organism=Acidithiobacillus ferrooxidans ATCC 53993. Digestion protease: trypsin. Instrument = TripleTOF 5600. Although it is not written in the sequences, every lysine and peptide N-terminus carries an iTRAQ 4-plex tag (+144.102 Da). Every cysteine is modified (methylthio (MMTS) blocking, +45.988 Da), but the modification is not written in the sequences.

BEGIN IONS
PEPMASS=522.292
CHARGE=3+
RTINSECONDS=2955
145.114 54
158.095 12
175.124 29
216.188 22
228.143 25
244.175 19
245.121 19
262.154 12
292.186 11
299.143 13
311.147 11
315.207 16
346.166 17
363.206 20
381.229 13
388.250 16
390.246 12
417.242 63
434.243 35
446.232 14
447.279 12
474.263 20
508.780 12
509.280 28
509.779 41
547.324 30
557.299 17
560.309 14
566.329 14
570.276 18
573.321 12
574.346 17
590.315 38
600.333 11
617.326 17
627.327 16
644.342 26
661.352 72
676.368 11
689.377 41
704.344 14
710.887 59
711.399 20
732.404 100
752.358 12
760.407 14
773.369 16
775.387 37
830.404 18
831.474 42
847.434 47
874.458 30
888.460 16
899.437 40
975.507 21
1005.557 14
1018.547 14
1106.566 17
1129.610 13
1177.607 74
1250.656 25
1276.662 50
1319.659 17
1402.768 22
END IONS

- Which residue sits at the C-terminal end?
  Arginine, i.e. R.

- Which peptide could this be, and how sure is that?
  VAMKDANLATSR (0.99)

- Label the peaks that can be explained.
  y2 = 262.15, y4 = 434.24, y5 = 547.32, y6 = 661.35, y7 = 732.40, y8 = 847.43, y9++ = 560.31, y10 = 1250.66, b1 = 244.18, b5++ = 417.24, b7 = 1018.55, b7++ = 509.78, b8++ = 566.33, y1-NH3 = 158.10, y2-NH3 = 245.12, y3-NH3 = 346.17, y6-NH3 = 644.34, y8-NH3 = 830.40, y10-NH3++ = 617.33

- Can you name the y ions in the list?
  y2, y4, y5, y6, y7, y8, y9 and y10.

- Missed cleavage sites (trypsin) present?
  Uncut after K4; total 1.